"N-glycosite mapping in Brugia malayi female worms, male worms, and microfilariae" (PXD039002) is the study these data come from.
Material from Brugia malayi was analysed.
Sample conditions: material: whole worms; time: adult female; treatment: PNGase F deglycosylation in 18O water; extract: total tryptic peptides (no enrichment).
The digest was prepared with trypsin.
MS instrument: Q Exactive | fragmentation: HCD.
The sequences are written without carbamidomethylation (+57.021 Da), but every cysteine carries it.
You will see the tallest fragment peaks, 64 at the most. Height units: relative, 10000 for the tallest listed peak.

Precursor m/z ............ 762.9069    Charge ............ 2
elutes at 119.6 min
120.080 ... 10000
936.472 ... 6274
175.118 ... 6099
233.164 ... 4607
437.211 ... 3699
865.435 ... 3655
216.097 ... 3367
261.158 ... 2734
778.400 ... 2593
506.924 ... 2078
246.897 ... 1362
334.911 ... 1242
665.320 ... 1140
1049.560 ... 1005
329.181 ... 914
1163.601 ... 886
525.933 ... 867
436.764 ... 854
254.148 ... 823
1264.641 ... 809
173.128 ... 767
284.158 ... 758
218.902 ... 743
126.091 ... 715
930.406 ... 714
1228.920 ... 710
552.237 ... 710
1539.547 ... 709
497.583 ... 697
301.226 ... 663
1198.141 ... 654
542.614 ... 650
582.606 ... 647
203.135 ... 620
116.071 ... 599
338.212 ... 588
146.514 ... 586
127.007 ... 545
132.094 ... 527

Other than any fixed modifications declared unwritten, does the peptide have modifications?
None.

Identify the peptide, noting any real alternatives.
IFTNLASILDFDR - confident, 99%

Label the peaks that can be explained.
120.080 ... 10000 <imm(F)>
936.472 ... 6274 <y8>
175.118 ... 6099 <y1>
233.164 ... 4607 <a2>
437.211 ... 3699 <y3>
865.435 ... 3655 <y7>
216.097 ... 3367 <int(TN)>
261.158 ... 2734 <b2>
778.400 ... 2593 <y6>
506.924 ... 2078 <unknown>
246.897 ... 1362 <unknown>
334.911 ... 1242 <unknown>
665.320 ... 1140 <y5>
1049.560 ... 1005 <y9>
329.181 ... 914 <int(TNL)>
1163.601 ... 886 <y10>
525.933 ... 867 <unknown>
436.764 ... 854 <unknown>
254.148 ... 823 <unknown>
1264.641 ... 809 <y11>
173.128 ... 767 <unknown>
284.158 ... 758 <unknown>
218.902 ... 743 <unknown>
126.091 ... 715 <unknown>
930.406 ... 714 <unknown>
1228.920 ... 710 <unknown>
552.237 ... 710 <y4>
1539.547 ... 709 <unknown>
497.583 ... 697 <unknown>
301.226 ... 663 <unknown>
1198.141 ... 654 <unknown>
542.614 ... 650 <unknown>
582.606 ... 647 <unknown>
203.135 ... 620 <unknown>
116.071 ... 599 <unknown>
338.212 ... 588 <unknown>
146.514 ... 586 <unknown>
127.007 ... 545 <unknown>
132.094 ... 527 <unknown>

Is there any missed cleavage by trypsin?
Count: 0.

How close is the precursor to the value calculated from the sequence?
The deviation from the calculated m/z of 762.9065 is +0.6 ppm.

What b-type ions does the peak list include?
b2.